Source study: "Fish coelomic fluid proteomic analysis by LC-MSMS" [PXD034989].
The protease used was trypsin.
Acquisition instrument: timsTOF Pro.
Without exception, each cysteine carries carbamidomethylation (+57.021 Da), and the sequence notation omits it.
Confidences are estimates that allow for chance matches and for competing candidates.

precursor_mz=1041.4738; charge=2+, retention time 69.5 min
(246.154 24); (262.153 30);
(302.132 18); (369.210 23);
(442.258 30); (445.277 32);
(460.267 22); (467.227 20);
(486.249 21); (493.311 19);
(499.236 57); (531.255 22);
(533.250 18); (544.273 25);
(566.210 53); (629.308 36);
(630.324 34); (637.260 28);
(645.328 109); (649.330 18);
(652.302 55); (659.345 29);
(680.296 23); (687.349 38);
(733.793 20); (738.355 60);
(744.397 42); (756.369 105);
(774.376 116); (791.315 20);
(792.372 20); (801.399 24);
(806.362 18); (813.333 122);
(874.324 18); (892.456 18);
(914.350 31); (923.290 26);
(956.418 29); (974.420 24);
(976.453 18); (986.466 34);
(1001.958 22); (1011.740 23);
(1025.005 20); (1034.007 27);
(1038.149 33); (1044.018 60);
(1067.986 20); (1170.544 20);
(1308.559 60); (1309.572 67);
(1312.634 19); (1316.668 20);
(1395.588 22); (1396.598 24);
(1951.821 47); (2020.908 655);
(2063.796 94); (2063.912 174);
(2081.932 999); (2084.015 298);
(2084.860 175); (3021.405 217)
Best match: VASVCLGSPPDSVCWEYR
ID confidence: fairly high
Close rivals: -
PTMs: only the fixed ones
Mass error: -0.8 ppm
Matched intensity: 37%
Bond coverage: 7 of 17
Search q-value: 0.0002
Labelled peaks: 2081.93 = p; 813.33 = y5; 774.38 = b8; 756.37 = b8-H2O; 1309.57 = y10 isotope; 1308.56 = y10; 499.24 = b5-H2O; 687.35 = b7; 630.32 = b6; 956.42 = y16 2+; 1396.60 = y11 isotope; 1395.59 = y11; 1170.54 = b12; 467.23 = y3